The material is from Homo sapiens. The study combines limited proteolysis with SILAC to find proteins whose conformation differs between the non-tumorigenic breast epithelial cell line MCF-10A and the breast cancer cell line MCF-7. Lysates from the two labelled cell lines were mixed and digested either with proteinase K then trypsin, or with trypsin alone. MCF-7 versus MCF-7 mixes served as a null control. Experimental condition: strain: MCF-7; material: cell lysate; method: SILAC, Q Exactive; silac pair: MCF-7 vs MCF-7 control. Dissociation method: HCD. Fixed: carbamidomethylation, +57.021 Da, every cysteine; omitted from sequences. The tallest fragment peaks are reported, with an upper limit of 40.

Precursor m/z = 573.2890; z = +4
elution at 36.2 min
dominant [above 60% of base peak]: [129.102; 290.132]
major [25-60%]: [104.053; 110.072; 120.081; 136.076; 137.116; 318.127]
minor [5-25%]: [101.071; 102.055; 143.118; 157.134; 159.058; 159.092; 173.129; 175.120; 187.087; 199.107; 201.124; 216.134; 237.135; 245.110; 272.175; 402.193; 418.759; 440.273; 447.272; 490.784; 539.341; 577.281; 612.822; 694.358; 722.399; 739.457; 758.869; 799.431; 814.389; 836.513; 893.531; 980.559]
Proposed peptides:
  MWISKQEYDESGPSIVHRK (prob. 99%)
Formula: C101H156N28O31S
Bonds covered: 10 of 18
Observed mass: 2289.127 Da
Stretches of unproven order: M1-W2, I3-Q6, D9-E10, S14-I15, H17-K19
Marked peaks: 440.273 is y3, 539.341 is y4, 739.457 is y6, 836.513 is y7, 418.759 is y7^2, 893.531 is y8, 447.272 is y8^2, 980.559 is y9, 490.784 is y9^2, 612.822 is y11^2, 694.358 is y12^2, 758.869 is y13^2, 318.127 is b2, 129.102 is y1-H2O, 814.389 is y14-NH3^2, 290.132 is a2, 173.129 is int(IS-CO), 201.124 is int(IS), 216.134 is int(SK), 237.135 is int(VH), 101.071 is imm Q, 102.055 is imm E, 104.053 is imm M, 110.072 is imm H, 136.076 is imm Y, 159.092 is imm W